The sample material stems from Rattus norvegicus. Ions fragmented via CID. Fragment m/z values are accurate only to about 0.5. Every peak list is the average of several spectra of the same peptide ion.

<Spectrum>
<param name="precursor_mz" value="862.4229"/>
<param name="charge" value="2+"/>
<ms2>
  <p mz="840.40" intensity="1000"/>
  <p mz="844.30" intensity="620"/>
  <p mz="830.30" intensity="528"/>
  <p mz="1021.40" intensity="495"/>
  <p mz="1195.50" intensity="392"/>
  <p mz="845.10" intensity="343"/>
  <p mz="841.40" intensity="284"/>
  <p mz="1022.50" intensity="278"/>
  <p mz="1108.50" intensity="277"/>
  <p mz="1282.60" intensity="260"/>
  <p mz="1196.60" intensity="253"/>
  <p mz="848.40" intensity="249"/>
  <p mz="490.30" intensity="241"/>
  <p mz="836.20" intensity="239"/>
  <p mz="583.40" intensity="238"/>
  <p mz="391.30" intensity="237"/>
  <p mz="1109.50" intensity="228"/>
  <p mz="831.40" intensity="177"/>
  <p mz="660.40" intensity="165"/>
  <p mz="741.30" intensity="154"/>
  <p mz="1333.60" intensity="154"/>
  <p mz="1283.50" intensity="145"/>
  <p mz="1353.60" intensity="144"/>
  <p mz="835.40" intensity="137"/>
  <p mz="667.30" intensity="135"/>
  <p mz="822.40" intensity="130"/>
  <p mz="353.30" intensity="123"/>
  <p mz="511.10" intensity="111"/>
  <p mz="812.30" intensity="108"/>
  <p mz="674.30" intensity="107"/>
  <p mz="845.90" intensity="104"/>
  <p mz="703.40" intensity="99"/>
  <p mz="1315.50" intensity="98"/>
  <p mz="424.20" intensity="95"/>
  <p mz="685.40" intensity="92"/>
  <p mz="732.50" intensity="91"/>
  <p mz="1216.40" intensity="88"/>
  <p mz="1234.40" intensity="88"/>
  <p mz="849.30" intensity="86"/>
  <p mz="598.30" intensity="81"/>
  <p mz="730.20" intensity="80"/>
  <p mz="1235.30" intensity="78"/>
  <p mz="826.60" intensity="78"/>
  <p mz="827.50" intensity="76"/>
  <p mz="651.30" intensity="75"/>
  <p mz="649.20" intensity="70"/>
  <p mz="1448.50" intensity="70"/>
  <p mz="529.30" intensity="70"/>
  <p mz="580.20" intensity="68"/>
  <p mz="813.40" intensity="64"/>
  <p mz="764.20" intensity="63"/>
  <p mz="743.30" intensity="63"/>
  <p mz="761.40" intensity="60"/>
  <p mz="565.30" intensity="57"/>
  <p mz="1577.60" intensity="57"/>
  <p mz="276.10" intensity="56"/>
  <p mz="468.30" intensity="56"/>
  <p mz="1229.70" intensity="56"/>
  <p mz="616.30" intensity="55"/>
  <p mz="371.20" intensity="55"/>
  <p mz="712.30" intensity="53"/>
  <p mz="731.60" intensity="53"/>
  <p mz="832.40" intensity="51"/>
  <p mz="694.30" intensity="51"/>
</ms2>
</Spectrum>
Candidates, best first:
  ELQASSSYPTGLVDEK (confidence 99%)
Mods: none
Chemical formula: C74H118N18O29
Protein match: Pro-adrenomedullin (Adm, P43145)
Peak annotations: y(2) at 276.10 | b(3) at 371.20 | y(3) at 391.30 | b(4)-H2O at 424.20 | y(4) at 490.30 | b(5)-H2O or y(9)^2+ at 511.10 | b(5) at 529.30 | b(6)-H2O or y(11)^2+ at 598.30 | b(6) at 616.30 | y(6) at 660.40 | b(7)-H2O at 685.40 | b(7) at 703.40 | y(14)-H2O^2+ at 732.50 | y(14)^2+ at 741.30 | y(7)-H2O at 743.30 | y(7) at 761.40 | y(8)-H2O at 840.40 | b(8)-H2O at 848.40 | y(9) at 1021.40 | y(9) isotope at 1022.50 | y(10) at 1108.50 | y(10) isotope at 1109.50 | y(11) at 1195.50 | y(11) isotope at 1196.60 | b(12) at 1234.40 | b(12) isotope at 1235.30 | y(12) at 1282.60 | y(12) isotope at 1283.50 | b(13) at 1333.60 | y(13) at 1353.60 | b(14) at 1448.50 | b(15) at 1577.60